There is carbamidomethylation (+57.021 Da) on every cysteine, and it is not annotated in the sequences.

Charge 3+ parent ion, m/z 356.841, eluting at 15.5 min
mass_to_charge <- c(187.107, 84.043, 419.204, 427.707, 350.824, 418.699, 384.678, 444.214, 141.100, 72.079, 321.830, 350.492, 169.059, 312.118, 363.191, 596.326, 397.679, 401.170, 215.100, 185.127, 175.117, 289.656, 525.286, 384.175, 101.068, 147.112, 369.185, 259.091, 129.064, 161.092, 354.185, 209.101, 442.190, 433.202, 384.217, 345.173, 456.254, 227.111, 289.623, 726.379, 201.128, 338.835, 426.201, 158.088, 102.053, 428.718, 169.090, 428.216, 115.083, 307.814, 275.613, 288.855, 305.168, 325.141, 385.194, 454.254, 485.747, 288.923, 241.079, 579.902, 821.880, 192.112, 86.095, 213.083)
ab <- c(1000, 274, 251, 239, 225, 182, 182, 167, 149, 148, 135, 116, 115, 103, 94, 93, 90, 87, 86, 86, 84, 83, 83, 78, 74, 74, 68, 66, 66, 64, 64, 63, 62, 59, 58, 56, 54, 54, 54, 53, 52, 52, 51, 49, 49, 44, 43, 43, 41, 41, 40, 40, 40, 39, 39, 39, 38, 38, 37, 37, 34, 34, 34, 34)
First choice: DVEEAAAHAR (0.99)
PTMs: none | Explained intensity: 44% | Backbone bonds with an ion: 7 of 9 | Protein match: Isoleucine--tRNA ligase (ileS, M0J5W5)
Peak identities: 187.107 -> a(2); 84.043 -> Imm-E-H2O; 419.204 -> y(8)-NH3^2; 427.707 -> y(8)^2; 418.699 -> y(8)-H2O^2; 72.079 -> Imm-V; 363.191 -> y(7)^2; 596.326 -> y(6); 215.100 -> b(2); 175.117 -> y(1); 525.286 -> y(5); 354.185 -> y(7)-H2O^2; 102.053 -> Imm-E; 454.254 -> y(4); 192.112 -> y(3)^2

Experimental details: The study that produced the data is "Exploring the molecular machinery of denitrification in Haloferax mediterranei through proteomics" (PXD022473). The biological material was derived from Haloferax mediterranei ATCC 33500. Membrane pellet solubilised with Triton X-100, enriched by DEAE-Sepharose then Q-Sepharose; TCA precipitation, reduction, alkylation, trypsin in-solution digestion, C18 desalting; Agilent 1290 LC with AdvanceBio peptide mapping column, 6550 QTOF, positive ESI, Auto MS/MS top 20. Sample details: strain: R-4 (ATCC 33500); material: membrane fraction (detergent micelles); genotype: wild type; treatment: anaerobic with 50 mM nitrate (denitrifying); time: 6 days anaerobic incubation; medium: 20% salt water with 0.5% yeast extract; extract: Triton X-100 solubilised membrane proteins; method: reversed-phase peptide LC, positive ESI QTOF, Auto MS/MS. Digestion enzyme: trypsin. The technique used to fragment the peptides was CID.